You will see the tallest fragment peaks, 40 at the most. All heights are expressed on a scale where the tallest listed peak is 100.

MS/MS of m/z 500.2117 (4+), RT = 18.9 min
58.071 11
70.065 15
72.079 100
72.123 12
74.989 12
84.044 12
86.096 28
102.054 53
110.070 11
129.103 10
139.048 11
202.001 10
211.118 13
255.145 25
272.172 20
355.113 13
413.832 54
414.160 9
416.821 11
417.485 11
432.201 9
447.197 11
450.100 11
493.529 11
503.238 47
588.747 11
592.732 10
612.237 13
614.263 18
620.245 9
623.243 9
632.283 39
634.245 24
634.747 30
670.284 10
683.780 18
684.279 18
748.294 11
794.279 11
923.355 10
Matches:
  IC(cam)NHC(cam)THPSC(cam)VEAC(cam)PR | probable
PTMs: carbamidomethylation on C2, carbamidomethylation on C5, carbamidomethylation on C10 and carbamidomethylation on C14
Molecular formula: C78H124N28O26S4
Share of listed intensity explained: 63%
Bond coverage: 6 of 15
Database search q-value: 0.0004
Protein: Respiratory nitrate reductase subunit beta (narH, I3R9M8)
Position in protein: 147-162
Protein's organism: Haloferax mediterranei
Precursor neutral mass: 1996.818 Da
Fragment annotation: 272.172 (y2) | 432.201 (y3) | 503.238 (y4) | 632.283 (y5) | 923.355 (b7) | 634.245 (b10(2+)) | 683.780 (b11(2+)) | 748.294 (b12(2+)) | 255.145 (y2-NH3) | 614.263 (y5-H2O) | 70.065 (P immonium) | 72.079 (V immonium) | 84.044 (E-H2O immonium) | 86.096 (L/I immonium) | 102.054 (E immonium) | 110.070 (H immonium) | 634.747 (b10(2+) 13C) | 684.279 (b11(2+) 13C)

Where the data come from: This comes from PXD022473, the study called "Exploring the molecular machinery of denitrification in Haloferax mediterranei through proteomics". Source species: Haloferax mediterranei ATCC 33500. The sample: strain: R-4 (ATCC 33500); material: membrane fraction (detergent micelles); genotype: wild type; treatment: anaerobic with 50 mM nitrate (denitrifying); time: 6 days anaerobic incubation; medium: 20% salt water with 0.5% yeast extract; extract: Triton X-100 solubilised membrane proteins; method: reversed-phase peptide LC, positive ESI QTOF, Auto MS/MS. The digesting enzyme was trypsin. The fragmentation method was CID.